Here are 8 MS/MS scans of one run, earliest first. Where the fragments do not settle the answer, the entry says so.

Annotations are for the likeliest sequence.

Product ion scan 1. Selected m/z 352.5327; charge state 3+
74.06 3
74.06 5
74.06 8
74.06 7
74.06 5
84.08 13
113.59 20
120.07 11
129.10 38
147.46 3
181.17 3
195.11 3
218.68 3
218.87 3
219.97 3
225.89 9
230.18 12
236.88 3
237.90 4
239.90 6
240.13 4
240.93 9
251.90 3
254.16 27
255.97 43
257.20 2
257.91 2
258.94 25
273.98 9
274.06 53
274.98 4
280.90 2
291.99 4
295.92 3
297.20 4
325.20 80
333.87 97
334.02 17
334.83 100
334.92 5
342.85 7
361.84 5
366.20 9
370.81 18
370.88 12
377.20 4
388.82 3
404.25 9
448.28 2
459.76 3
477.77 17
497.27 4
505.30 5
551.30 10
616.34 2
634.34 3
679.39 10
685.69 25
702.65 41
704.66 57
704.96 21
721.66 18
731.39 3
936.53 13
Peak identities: 325.20 b3; 254.16 b2; 936.53 b8; 84.08 immonium K-NH3; 120.07 y1; 551.30 b5; 679.39 b6; 366.20 y6(2+); 404.25 b7(2+); 74.06 immonium T; 505.30 y4; 297.20 a3; 377.20 y3; 459.76 b8-H2O(2+); 634.34 y5; 731.39 y6
Candidate peptides: {"RPAPEKKET": 0.99}

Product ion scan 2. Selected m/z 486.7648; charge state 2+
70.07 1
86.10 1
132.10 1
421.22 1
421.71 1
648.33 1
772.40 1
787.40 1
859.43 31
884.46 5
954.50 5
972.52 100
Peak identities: 972.52 prec; 884.46 y8-NH3; 86.10 immonium L/I; 132.10 y1; 421.22 b8(2+); 787.40 y7-NH3; 648.33 y6; 70.07 immonium P
Candidate peptides: {"APRERGSSL": 0.90}

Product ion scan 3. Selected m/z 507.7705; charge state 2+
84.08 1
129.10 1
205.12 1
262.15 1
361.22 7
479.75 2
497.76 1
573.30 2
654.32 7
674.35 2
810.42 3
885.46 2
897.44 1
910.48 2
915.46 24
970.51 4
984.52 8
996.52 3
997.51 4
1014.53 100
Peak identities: 1014.53 prec; 654.32 b6; 361.22 y3; 810.42 b7; 674.35 y6; 910.48 y8-NH3; 573.30 y5; 205.12 y2
Candidate peptides: {"SPRTPDRVS": 0.90}

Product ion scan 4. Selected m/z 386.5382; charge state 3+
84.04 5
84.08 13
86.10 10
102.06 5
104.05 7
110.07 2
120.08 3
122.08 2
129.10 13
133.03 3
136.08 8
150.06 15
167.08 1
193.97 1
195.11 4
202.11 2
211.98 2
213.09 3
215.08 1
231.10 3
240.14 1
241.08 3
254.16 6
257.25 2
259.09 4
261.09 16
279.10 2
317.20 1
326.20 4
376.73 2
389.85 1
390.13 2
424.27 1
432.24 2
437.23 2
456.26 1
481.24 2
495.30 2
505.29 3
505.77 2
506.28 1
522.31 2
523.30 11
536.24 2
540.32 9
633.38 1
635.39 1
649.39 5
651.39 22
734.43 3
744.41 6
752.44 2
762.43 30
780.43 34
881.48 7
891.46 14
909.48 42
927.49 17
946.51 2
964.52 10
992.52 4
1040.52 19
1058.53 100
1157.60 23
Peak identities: 1058.53 y9; 1157.60 prec; 651.39 internal-PRAPTK; 1040.52 y9-H2O; 261.09 y2-H2O; 150.06 y1; 84.08 immonium K-NH3; 523.30 internal-PRAPT; 104.05 immonium M; 84.04 immonium E-H2O; 102.06 immonium E; 536.24 y4; 481.24 y8(2+); 279.10 y2; 390.13 y3-H2O; 424.27 b4
Candidate peptides: {"VPRAPTKEEM": 0.99}

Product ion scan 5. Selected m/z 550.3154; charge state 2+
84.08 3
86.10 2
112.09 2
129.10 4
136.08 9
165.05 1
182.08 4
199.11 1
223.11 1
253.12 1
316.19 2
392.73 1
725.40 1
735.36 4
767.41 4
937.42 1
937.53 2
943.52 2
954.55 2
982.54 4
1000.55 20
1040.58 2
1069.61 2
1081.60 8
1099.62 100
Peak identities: 1099.62 prec; 982.54 b9; 767.41 b7-NH3; 954.55 a9; 86.10 immonium L/I; 316.19 y3; 943.52 y9; 112.09 immonium R-NH3; 392.73 b7(2+)
Candidate peptides: {"RPRSLSSPTV": 0.90}

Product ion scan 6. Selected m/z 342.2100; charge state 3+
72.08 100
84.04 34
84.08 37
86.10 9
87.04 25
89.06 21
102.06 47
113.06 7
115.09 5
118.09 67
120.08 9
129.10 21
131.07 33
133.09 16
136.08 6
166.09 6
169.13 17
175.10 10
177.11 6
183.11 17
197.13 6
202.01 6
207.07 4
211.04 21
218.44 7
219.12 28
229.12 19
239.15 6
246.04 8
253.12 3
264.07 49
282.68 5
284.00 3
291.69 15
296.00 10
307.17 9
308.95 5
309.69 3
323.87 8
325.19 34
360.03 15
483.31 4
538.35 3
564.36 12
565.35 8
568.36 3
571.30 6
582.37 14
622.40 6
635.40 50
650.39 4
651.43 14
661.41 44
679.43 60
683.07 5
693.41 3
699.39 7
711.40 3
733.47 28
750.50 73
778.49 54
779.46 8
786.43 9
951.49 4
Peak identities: 72.08 immonium V; 118.09 y1; 679.43 b6; 778.49 b7; 102.06 immonium E; 661.41 b6-H2O; 84.08 immonium K-NH3; 84.04 immonium E-H2O; 229.12 y2-H2O; 291.69 b5(2+); 582.37 b5; 651.43 a6; 564.36 b5-H2O; 565.35 b5-NH3; 282.68 b5-H2O(2+); 650.39 internal-PRVTPV
Candidate peptides: {"KPRVTPVEV": 0.98}

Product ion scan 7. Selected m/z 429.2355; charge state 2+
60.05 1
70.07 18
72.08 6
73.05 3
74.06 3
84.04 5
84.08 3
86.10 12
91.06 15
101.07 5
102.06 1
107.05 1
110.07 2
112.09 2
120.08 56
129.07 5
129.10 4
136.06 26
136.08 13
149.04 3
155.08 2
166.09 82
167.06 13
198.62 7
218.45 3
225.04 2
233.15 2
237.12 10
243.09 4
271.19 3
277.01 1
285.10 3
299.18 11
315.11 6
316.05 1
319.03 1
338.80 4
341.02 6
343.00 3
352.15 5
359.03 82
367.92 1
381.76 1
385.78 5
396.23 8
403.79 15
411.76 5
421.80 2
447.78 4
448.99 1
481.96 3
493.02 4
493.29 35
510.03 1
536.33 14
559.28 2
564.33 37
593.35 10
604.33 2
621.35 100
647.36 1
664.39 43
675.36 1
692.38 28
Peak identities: 621.35 b7; 166.09 y1; 120.08 immonium F; 664.39 a8; 564.33 b6; 493.29 b5; 692.38 b8; 536.33 a6; 237.12 y2; 593.35 a7; 72.08 immonium V; 129.07 internal-GA; 101.07 internal-GA-CO; 84.08 immonium K-NH3; 110.07 immonium H; 675.36 b8-NH3
Candidate peptides: {"VHAKGAGAF": 0.80}

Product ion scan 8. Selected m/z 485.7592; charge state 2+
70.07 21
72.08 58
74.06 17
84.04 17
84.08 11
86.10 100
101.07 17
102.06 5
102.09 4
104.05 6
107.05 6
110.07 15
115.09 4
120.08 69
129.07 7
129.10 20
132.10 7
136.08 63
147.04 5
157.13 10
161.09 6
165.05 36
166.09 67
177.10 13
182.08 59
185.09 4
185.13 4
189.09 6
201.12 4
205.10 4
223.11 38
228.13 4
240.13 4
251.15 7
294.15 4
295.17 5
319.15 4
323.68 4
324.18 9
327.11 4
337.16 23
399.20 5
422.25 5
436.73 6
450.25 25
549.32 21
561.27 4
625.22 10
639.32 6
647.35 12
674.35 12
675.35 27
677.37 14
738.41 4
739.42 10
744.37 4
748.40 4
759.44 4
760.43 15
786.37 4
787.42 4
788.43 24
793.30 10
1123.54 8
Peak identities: 86.10 immonium L/I; 120.08 immonium F; 166.09 y1; 72.08 immonium V; 223.11 y2; 450.25 b4; 337.16 b3; 549.32 b5; 101.07 immonium Q; 84.04 immonium Q-NH3; 110.07 immonium H; 677.37 b6; 129.07 internal-AG; 251.15 internal-HL; 422.25 a4; 228.13 internal-VQ; 787.42 b8-H2O; 294.15 y3; 319.15 b3-H2O; 205.10 y2-H2O
Candidate peptides: {"AQHLVQAGF": 0.99}

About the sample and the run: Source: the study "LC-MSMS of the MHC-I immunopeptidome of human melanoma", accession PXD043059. Taxon: Homo sapiens. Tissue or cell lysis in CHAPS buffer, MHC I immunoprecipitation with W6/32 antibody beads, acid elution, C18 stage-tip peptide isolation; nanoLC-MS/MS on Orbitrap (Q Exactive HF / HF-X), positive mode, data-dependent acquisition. The sample: extract: MHC class I immunoprecipitated peptides. These are peptides measured without any protease digest.